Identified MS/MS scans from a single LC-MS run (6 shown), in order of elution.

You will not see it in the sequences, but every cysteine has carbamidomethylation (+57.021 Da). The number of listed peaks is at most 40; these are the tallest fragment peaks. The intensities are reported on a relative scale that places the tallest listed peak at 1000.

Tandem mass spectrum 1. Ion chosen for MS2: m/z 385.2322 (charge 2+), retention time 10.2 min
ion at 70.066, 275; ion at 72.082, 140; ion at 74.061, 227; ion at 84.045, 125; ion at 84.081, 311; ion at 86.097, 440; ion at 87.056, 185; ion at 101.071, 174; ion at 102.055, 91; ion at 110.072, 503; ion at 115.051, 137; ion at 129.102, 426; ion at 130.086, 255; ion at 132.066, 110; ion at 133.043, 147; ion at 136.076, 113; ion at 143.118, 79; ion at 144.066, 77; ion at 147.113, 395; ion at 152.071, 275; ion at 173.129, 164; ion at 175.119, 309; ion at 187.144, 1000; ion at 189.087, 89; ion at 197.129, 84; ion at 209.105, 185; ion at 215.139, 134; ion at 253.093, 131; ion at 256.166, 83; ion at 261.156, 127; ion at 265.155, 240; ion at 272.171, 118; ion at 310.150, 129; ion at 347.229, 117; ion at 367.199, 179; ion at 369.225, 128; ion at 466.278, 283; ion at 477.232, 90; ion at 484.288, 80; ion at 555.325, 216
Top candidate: TLAHTVK
Posterior probability: 0.98
Mods: none; Mass error: +0.6 ppm
Labelled peaks:
ion at 70.066, 275 "?"; ion at 72.082, 140 "Imm-V"; ion at 74.061, 227 "a1"; ion at 84.045, 125 "?"; ion at 84.081, 311 "Imm-K-NH3"; ion at 86.097, 440 "Imm-L/I"; ion at 87.056, 185 "?"; ion at 101.071, 174 "?"; ion at 102.055, 91 "?"; ion at 110.072, 503 "Imm-H"; ion at 115.051, 137 "?"; ion at 129.102, 426 "y1-H2O"; ion at 130.086, 255 "y1-NH3"; ion at 132.066, 110 "?"; ion at 133.043, 147 "?"; ion at 136.076, 113 "?"; ion at 143.118, 79 "?"; ion at 144.066, 77 "?"; ion at 147.113, 395 "y1"; ion at 152.071, 275 "?"; ion at 173.129, 164 "?"; ion at 175.119, 309 "?"; ion at 187.144, 1000 "a2"; ion at 189.087, 89 "?"; ion at 197.129, 84 "b2-H2O"; ion at 209.105, 185 "internal AH"; ion at 215.139, 134 "b2"; ion at 253.093, 131 "?"; ion at 256.166, 83 "?"; ion at 261.156, 127 "?"; ion at 265.155, 240 "?"; ion at 272.171, 118 "?"; ion at 310.150, 129 "internal AHT"; ion at 347.229, 117 "y3"; ion at 367.199, 179 "?"; ion at 369.225, 128 "?"; ion at 466.278, 283 "y4-H2O"; ion at 477.232, 90 "?"; ion at 484.288, 80 "y4"; ion at 555.325, 216 "y5"

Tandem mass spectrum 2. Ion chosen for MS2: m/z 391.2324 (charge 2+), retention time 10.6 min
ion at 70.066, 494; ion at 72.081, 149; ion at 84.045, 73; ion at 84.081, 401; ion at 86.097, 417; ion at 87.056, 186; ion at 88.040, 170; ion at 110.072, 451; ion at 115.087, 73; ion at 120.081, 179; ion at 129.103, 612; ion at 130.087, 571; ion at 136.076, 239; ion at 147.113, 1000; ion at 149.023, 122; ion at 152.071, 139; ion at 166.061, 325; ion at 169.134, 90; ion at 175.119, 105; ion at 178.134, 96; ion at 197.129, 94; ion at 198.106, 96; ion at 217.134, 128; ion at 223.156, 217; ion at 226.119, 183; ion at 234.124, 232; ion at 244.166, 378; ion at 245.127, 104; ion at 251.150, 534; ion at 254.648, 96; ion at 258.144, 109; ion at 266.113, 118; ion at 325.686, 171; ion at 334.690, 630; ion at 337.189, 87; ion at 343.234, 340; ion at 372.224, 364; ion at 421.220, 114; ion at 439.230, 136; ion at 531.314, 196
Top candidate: LHSTPVK
Posterior probability: 0.95
Mods: none; Mass error: +1.1 ppm
Labelled peaks:
ion at 70.066, 494 "Imm-P"; ion at 72.081, 149 "Imm-V"; ion at 84.045, 73 "?"; ion at 84.081, 401 "Imm-K-NH3"; ion at 86.097, 417 "Imm-L/I"; ion at 87.056, 186 "?"; ion at 88.040, 170 "?"; ion at 110.072, 451 "Imm-H"; ion at 115.087, 73 "?"; ion at 120.081, 179 "?"; ion at 129.103, 612 "y1-H2O"; ion at 130.087, 571 "y1-NH3"; ion at 136.076, 239 "?"; ion at 147.113, 1000 "y1"; ion at 149.023, 122 "?"; ion at 152.071, 139 "?"; ion at 166.061, 325 "?"; ion at 169.134, 90 "internal PV-CO"; ion at 175.119, 105 "?"; ion at 178.134, 96 "?"; ion at 197.129, 94 "internal PV"; ion at 198.106, 96 "?"; ion at 217.134, 128 "?"; ion at 223.156, 217 "a2"; ion at 226.119, 183 "?"; ion at 234.124, 232 "?"; ion at 244.166, 378 "?"; ion at 245.127, 104 "?"; ion at 251.150, 534 "b2"; ion at 254.648, 96 "?"; ion at 258.144, 109 "?"; ion at 266.113, 118 "?"; ion at 325.686, 171 "y6-H2O++"; ion at 334.690, 630 "y6++"; ion at 337.189, 87 "?"; ion at 343.234, 340 "y3"; ion at 372.224, 364 "?"; ion at 421.220, 114 "b4-H2O"; ion at 439.230, 136 "b4"; ion at 531.314, 196 "y5"

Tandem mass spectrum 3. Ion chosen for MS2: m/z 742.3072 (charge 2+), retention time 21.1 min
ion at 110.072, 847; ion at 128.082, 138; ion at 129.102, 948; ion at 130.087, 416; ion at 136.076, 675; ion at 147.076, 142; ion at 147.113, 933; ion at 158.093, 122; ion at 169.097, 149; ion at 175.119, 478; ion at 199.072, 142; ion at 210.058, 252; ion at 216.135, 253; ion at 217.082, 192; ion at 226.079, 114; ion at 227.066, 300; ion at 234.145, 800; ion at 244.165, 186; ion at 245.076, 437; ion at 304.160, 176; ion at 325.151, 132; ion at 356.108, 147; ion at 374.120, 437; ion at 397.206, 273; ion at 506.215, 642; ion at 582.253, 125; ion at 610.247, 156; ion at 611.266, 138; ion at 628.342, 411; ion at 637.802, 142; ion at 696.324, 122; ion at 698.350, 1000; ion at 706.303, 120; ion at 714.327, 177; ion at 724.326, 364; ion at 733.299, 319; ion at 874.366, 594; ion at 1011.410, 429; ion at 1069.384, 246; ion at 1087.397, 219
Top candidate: EDEVHCTSEYSK
Posterior probability: 0.99
Mods: only the fixed ones; Mass error: +4.4 ppm
Labelled peaks:
ion at 110.072, 847 "Imm-H"; ion at 128.082, 138 "?"; ion at 129.102, 948 "y1-H2O"; ion at 130.087, 416 "y1-NH3"; ion at 136.076, 675 "Imm-Y"; ion at 147.076, 142 "?"; ion at 147.113, 933 "y1"; ion at 158.093, 122 "?"; ion at 169.097, 149 "?"; ion at 175.119, 478 "?"; ion at 199.072, 142 "?"; ion at 210.058, 252 "?"; ion at 216.135, 253 "y2-H2O"; ion at 217.082, 192 "a2"; ion at 226.079, 114 "?"; ion at 227.066, 300 "b2-H2O"; ion at 234.145, 800 "y2"; ion at 244.165, 186 "?"; ion at 245.076, 437 "b2"; ion at 304.160, 176 "?"; ion at 325.151, 132 "?"; ion at 356.108, 147 "b3-H2O"; ion at 374.120, 437 "b3"; ion at 397.206, 273 "y3"; ion at 506.215, 642 "y8++"; ion at 582.253, 125 "a5"; ion at 610.247, 156 "b5"; ion at 611.266, 138 "y10-H2O++"; ion at 628.342, 411 "?"; ion at 637.802, 142 "?"; ion at 696.324, 122 "y6-H2O"; ion at 698.350, 1000 "?"; ion at 706.303, 120 "?"; ion at 714.327, 177 "y6"; ion at 724.326, 364 "?"; ion at 733.299, 319 "p-H2O++"; ion at 874.366, 594 "y7"; ion at 1011.410, 429 "y8"; ion at 1069.384, 246 "b9-H2O"; ion at 1087.397, 219 "b9"

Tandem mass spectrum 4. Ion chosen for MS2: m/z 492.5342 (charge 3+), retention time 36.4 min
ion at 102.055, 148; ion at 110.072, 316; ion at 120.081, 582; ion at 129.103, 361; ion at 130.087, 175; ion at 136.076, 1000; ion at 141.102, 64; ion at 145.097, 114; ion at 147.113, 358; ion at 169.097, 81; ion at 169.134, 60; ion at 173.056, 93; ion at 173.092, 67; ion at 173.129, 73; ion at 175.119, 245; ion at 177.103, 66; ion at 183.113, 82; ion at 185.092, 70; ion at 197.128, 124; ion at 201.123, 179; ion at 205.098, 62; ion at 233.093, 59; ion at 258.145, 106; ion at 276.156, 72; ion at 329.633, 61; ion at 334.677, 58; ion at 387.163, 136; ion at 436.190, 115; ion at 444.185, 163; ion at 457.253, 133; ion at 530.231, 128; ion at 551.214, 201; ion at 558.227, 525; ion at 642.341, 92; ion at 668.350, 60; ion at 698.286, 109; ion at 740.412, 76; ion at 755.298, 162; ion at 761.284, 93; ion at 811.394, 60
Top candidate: RDDGNYGFDCEK
Posterior probability: 0.99
Mods: only the fixed ones; Mass error: +1.7 ppm
Labelled peaks:
ion at 102.055, 148 "Imm-E"; ion at 110.072, 316 "?"; ion at 120.081, 582 "Imm-F"; ion at 129.103, 361 "y1-H2O"; ion at 130.087, 175 "y1-NH3"; ion at 136.076, 1000 "Imm-Y"; ion at 141.102, 64 "?"; ion at 145.097, 114 "?"; ion at 147.113, 358 "y1"; ion at 169.097, 81 "?"; ion at 169.134, 60 "?"; ion at 173.056, 93 "internal DG"; ion at 173.092, 67 "?"; ion at 173.129, 73 "?"; ion at 175.119, 245 "?"; ion at 177.103, 66 "internal GF-CO"; ion at 183.113, 82 "?"; ion at 185.092, 70 "?"; ion at 197.128, 124 "?"; ion at 201.123, 179 "?"; ion at 205.098, 62 "internal GF"; ion at 233.093, 59 "?"; ion at 258.145, 106 "y2-H2O"; ion at 276.156, 72 "y2"; ion at 329.633, 61 "?"; ion at 334.677, 58 "?"; ion at 387.163, 136 "b3"; ion at 436.190, 115 "y3"; ion at 444.185, 163 "b4"; ion at 457.253, 133 "?"; ion at 530.231, 128 "a5"; ion at 551.214, 201 "y4"; ion at 558.227, 525 "b5"; ion at 642.341, 92 "?"; ion at 668.350, 60 "?"; ion at 698.286, 109 "y5"; ion at 740.412, 76 "?"; ion at 755.298, 162 "y6"; ion at 761.284, 93 "b7-NH3"; ion at 811.394, 60 "?"

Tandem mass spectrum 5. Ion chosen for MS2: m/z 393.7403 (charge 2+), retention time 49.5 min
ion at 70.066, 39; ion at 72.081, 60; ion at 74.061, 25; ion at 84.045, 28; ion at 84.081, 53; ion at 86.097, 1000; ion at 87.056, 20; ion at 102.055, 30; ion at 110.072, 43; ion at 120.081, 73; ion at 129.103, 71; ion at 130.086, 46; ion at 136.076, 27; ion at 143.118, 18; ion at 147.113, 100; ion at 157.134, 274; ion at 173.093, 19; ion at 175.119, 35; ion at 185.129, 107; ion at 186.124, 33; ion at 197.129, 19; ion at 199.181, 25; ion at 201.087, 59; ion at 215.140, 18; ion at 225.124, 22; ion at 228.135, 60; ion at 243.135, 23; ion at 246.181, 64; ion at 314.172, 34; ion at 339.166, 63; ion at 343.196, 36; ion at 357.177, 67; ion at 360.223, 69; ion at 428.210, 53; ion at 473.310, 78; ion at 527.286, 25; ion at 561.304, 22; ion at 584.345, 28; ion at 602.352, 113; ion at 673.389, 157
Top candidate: LAELNVK
Posterior probability: 0.99
Mods: none; Mass error: +1.7 ppm
Labelled peaks:
ion at 70.066, 39 "?"; ion at 72.081, 60 "Imm-V"; ion at 74.061, 25 "?"; ion at 84.045, 28 "Imm-E-H2O"; ion at 84.081, 53 "Imm-K-NH3"; ion at 86.097, 1000 "Imm-L/I"; ion at 87.056, 20 "Imm-N"; ion at 102.055, 30 "Imm-E"; ion at 110.072, 43 "?"; ion at 120.081, 73 "?"; ion at 129.103, 71 "y1-H2O"; ion at 130.086, 46 "y1-NH3"; ion at 136.076, 27 "?"; ion at 143.118, 18 "?"; ion at 147.113, 100 "y1"; ion at 157.134, 274 "a2"; ion at 173.093, 19 "internal AE-CO"; ion at 175.119, 35 "?"; ion at 185.129, 107 "b2"; ion at 186.124, 33 "?"; ion at 197.129, 19 "?"; ion at 199.181, 25 "?"; ion at 201.087, 59 "internal AE"; ion at 215.140, 18 "internal EL-CO"; ion at 225.124, 22 "internal EL-H2O"; ion at 228.135, 60 "internal LN"; ion at 243.135, 23 "internal EL"; ion at 246.181, 64 "y2"; ion at 314.172, 34 "b3"; ion at 339.166, 63 "internal ELN-H2O"; ion at 343.196, 36 "y3-NH3"; ion at 357.177, 67 "internal ELN"; ion at 360.223, 69 "y3"; ion at 428.210, 53 "?"; ion at 473.310, 78 "y4"; ion at 527.286, 25 "?"; ion at 561.304, 22 "?"; ion at 584.345, 28 "y5-H2O"; ion at 602.352, 113 "y5"; ion at 673.389, 157 "y6"

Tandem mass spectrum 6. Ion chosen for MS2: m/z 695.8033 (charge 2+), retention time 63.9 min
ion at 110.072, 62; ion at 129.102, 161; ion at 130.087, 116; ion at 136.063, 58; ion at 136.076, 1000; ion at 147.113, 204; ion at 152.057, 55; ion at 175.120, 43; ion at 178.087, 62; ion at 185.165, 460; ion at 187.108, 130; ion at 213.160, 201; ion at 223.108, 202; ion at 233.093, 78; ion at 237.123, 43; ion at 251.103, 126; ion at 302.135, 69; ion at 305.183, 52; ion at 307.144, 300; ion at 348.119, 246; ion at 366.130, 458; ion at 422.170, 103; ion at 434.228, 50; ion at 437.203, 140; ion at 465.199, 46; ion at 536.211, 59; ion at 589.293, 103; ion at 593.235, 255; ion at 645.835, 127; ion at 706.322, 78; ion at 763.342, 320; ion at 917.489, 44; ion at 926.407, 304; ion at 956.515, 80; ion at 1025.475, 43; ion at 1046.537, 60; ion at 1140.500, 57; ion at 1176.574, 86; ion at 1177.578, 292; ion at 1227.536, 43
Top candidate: YSDVYGLGNDCK
Posterior probability: 0.99
Mods: only the fixed ones; Mass error: +3.6 ppm
Labelled peaks:
ion at 110.072, 62 "?"; ion at 129.102, 161 "y1-H2O"; ion at 130.087, 116 "y1-NH3"; ion at 136.063, 58 "?"; ion at 136.076, 1000 "Imm-Y"; ion at 147.113, 204 "y1"; ion at 152.057, 55 "?"; ion at 175.120, 43 "?"; ion at 178.087, 62 "?"; ion at 185.165, 460 "?"; ion at 187.108, 130 "?"; ion at 213.160, 201 "?"; ion at 223.108, 202 "a2"; ion at 233.093, 78 "b2-H2O"; ion at 237.123, 43 "?"; ion at 251.103, 126 "b2"; ion at 302.135, 69 "internal SDV"; ion at 305.183, 52 "?"; ion at 307.144, 300 "y2"; ion at 348.119, 246 "b3-H2O"; ion at 366.130, 458 "b3"; ion at 422.170, 103 "y3"; ion at 434.228, 50 "?"; ion at 437.203, 140 "a4"; ion at 465.199, 46 "b4"; ion at 536.211, 59 "y4"; ion at 589.293, 103 "?"; ion at 593.235, 255 "y5"; ion at 645.835, 127 "?"; ion at 706.322, 78 "y6"; ion at 763.342, 320 "y7"; ion at 917.489, 44 "?"; ion at 926.407, 304 "y8"; ion at 956.515, 80 "?"; ion at 1025.475, 43 "y9"; ion at 1046.537, 60 "?"; ion at 1140.500, 57 "y10"; ion at 1176.574, 86 "?"; ion at 1177.578, 292 "?"; ion at 1227.536, 43 "y11"

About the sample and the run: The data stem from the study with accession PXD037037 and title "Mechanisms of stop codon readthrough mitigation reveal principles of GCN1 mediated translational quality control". The study covers Caenorhabditis elegans and Homo sapiens. Digestion was done with trypsin. Fragmentation was carried out by HCD, with Q Exactive HF as the instrument.